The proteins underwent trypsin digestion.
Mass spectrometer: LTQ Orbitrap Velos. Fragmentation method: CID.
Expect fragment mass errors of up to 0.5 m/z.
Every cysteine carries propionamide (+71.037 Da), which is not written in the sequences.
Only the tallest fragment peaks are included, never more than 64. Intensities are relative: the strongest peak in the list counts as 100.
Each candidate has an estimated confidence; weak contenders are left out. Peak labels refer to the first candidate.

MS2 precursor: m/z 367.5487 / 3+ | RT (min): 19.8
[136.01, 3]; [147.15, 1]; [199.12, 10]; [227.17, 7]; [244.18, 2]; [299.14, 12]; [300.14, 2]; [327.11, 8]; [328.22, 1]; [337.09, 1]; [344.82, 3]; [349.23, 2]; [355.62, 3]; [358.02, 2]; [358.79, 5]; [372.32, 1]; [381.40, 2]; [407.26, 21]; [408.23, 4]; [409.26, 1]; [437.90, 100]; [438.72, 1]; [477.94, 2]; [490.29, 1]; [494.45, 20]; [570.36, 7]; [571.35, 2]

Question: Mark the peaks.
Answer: 199.12 (a(2)); 227.17 (b(2)); 299.14 (b(5)(2+)); 437.90 (y(7)(2+)); 494.45 (y(8)(2+))

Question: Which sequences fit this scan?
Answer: LLLEQNKDK
Assignment confidence: 0.95

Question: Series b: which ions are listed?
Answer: b2 and b5.

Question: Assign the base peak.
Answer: m/z 437.90 is labelled y(7)(2+), which refers to the last 7 residues (LEQNKDK), charge 2+.